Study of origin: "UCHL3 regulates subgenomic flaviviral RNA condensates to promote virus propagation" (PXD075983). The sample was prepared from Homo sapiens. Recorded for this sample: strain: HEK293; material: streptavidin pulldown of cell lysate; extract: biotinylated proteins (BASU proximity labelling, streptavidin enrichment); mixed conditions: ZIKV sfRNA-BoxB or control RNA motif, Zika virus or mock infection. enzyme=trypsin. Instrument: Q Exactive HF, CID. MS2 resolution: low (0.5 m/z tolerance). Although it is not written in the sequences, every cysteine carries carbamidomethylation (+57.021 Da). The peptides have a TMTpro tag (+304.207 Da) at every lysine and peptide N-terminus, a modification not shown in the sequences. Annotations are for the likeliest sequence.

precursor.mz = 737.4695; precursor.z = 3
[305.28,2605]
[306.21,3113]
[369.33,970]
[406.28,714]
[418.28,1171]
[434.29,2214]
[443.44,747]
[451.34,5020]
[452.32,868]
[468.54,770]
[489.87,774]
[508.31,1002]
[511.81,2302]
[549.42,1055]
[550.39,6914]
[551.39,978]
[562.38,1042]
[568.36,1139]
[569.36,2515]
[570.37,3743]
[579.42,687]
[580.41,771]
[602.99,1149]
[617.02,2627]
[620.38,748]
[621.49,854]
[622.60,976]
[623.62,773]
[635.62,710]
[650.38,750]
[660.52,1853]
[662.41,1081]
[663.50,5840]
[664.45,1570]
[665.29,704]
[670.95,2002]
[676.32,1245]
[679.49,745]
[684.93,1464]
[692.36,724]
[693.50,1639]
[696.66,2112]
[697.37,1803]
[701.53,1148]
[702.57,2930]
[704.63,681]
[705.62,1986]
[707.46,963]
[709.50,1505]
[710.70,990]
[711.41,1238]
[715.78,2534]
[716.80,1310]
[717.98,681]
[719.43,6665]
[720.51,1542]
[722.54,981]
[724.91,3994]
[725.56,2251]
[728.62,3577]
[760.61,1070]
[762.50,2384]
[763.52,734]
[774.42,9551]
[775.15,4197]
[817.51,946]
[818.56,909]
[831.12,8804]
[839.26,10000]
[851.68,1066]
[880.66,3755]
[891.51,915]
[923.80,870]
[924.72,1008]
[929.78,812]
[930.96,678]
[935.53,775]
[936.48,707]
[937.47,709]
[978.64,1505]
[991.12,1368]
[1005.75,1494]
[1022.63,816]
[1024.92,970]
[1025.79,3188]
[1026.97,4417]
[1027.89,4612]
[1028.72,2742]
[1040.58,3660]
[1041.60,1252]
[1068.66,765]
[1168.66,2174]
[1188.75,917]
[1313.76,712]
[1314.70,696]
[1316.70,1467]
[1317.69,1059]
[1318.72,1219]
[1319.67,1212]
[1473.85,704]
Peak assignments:
- 369.33: b1++
- 434.29: y1-NH3
- 451.34: y1
- 452.32: y1 13C
- 489.87: y6++
- 511.81: b4++
- 550.39: y2
- 551.39: y2 13C
- 617.02: b6++
- 660.52: b7++
- 663.50: y3
- 664.45: y3 13C
- 709.50: a1
- 724.91: b8++
- 762.50: y4
- 763.52: y4 13C
- 774.42: b9++
- 817.51: b2-NH3
- 831.12: b10++
- 880.66: b11++
- 891.51: y5
- 978.64: y6
- 1022.63: b4
- 1188.75: y8
- 1473.85: y11
Proposed sequence: KPSTPLSEVIVK, very high, 99%
Modified residues: only the fixed ones; Formula: C83[13C]21H179N17[15N]6O27; Theoretical neutral mass: 2209.3867 Da; Matched intensity: 35%; Backbone bonds with an ion: 8 of 11; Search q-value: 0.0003; Taxon: Homo sapiens; Order not fixed by the main ion series: P2-T4, P5-L6